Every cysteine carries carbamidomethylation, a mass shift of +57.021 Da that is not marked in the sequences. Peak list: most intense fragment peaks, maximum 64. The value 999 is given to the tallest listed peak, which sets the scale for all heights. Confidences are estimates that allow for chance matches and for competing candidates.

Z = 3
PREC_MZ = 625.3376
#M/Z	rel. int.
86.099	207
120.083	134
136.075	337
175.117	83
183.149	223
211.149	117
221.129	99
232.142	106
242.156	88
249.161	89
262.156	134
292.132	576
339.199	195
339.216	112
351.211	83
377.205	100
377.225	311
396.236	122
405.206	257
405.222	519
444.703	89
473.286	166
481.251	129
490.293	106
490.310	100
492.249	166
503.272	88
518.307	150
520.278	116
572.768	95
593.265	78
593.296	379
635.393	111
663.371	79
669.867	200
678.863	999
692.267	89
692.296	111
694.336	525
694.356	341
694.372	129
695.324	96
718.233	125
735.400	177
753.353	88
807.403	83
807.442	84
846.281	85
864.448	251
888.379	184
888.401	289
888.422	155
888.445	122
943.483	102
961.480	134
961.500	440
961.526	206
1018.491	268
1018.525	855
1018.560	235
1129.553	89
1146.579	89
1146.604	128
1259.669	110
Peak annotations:
| m/z | ion |
|---|---|
| 175.117 | y1 |
| 262.156 | y2 |
| 492.249 | y4 |
| 593.296 | y5 |
| 694.336 | y6 |
| 864.448 | y8 |
| 961.500 | y9 |
| 481.251 | y9++ |
| 1018.525 | y10 |
| 1146.579 | y11 |
| 1259.669 | y12 |
| 678.863 | y13++ |
| 735.400 | y14++ |
| 292.132 | b3 |
| 405.206 | b4 |
| 518.307 | b5 |
| 943.483 | y9-H2O |
| 1129.553 | y11-NH3 |
| 669.867 | y13-H2O++ |
| 86.099 | imm(L/I) |
| 136.075 | imm(Y) |
Matches:
#1 AGYIIPLQGPGLTTTESR, secure
Modifications: none | Elemental formula: C83H136N22O27 | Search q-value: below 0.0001 | Source protein: Lysosomal alpha-glucosidase (GAA, P10253) | Protein's organism: Homo sapiens | Residues whose order the peaks leave open: A1-Y3, G11-L12, T15-E16

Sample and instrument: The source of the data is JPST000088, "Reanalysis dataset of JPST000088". The sample material stems from Homo sapiens. The digesting enzyme was trypsin. Measured on TripleTOF 5600.